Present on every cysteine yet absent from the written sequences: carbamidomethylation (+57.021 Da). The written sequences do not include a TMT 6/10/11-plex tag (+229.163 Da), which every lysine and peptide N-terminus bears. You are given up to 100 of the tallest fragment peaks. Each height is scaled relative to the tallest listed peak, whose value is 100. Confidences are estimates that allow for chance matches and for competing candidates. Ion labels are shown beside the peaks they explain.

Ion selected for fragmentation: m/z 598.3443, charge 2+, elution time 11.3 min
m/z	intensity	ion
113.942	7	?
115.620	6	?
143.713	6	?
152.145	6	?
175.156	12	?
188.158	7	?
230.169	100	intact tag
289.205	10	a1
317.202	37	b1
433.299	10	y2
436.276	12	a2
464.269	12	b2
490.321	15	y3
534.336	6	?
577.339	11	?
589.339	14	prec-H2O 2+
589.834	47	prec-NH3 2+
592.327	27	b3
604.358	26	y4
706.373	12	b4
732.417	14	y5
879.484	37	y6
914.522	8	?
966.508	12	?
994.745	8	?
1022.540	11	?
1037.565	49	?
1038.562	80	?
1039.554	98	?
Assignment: SFQNGGK
Assignment confidence: confident
Modifications: only the fixed ones
Formula: C47[13C]8H88N12[15N]2O15
Theoretical neutral mass: 1194.6763 Da
Share of listed intensity explained: 53%
Backbone bonds with an ion: 5 of 6
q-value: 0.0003
Order not fixed by the main ion series: G6-K7

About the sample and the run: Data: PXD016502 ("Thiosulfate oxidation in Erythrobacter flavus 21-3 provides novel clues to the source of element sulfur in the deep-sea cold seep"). Sample source (organism): Qipengyuania flava. Enzymatic digestion was performed using trypsin. The instrument in this experiment was Q Exactive Plus; ions were fragmented by HCD.